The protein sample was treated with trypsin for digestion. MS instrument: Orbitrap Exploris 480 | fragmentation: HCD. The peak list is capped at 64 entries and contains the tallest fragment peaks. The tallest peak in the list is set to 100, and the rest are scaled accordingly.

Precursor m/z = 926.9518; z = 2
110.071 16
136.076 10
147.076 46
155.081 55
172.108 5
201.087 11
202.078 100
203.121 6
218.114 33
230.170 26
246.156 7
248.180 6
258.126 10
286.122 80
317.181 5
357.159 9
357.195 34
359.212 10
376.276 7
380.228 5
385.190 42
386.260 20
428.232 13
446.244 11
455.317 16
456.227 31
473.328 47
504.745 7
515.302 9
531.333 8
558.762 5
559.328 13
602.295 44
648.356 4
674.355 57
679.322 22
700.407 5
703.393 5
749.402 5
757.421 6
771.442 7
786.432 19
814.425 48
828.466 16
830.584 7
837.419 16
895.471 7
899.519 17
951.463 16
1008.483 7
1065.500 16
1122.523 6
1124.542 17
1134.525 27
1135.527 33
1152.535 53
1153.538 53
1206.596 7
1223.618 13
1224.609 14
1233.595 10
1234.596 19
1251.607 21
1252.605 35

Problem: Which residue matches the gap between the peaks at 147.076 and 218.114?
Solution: They sit 71.038 apart, and that matches alanine (A) (residue mass 71.037).

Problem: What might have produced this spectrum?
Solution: (tmt)-ESIDYNGGSVPGMVAQ, probability 99%

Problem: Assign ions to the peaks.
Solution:
* 136.076 = immonium Y
* 147.076 = y1
* 201.087 = y2-NH3
* 218.114 = y2
* 230.170 = cleaved tag
* 286.122 = int(PGM)
* 317.181 = y3
* 359.212 = b1
* 385.190 = int(VPGM)
* 428.232 = b2-H2O
* 446.244 = b2
* 456.227 = int(PGMVA)
* 531.333 = a3
* 559.328 = b3
* 602.295 = y6
* 674.355 = b4
* 837.419 = b5
* 951.463 = b6
* 1008.483 = b7
* 1065.500 = b8
* 1124.542 = a9
* 1134.525 = b9-H2O
* 1135.527 = b9-H2O M+1
* 1152.535 = b9
* 1153.538 = b9 M+1
* 1233.595 = b10-H2O
* 1251.607 = b10